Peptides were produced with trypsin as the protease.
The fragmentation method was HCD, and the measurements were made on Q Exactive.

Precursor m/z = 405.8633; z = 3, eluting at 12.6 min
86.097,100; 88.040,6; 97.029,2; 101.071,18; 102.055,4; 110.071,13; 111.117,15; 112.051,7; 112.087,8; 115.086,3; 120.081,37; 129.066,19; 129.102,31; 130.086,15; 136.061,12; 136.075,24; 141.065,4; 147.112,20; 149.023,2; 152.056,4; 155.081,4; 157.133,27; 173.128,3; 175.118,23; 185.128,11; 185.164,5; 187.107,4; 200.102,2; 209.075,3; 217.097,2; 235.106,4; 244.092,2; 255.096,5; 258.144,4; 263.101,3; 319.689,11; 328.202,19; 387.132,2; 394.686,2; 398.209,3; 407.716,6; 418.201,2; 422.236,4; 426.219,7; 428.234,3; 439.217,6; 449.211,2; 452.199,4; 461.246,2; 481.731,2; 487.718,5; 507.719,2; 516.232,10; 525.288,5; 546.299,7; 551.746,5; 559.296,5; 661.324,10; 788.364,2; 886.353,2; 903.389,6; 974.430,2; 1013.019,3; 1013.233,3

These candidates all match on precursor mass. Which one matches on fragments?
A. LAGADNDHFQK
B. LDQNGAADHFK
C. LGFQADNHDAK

A, that is, LAGADNDHFQK. The b and y ions that match come to 12 for A, 2 for B and 2 for C.

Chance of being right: 0.99
Ion assignments: 86.097 imm. L/I; 120.081 imm. F; 129.102 y1-H2O; 157.133 a2; 147.112 y1; 129.066 int AG; 101.071 imm. Q; 130.086 y1-NH3; 110.071 imm. H; 185.128 b2; 516.232 y9++; 903.389 y7; 88.040 imm. D; 559.296 y4; 551.746 y10++; 487.718 y8++; 422.236 y3; 258.144 y2-NH3; 452.199 y7++; 788.364 y6; 244.092 int GAD; 394.686 y6++; 507.719 y9-NH3++; 200.102 int AGA; 974.430 y8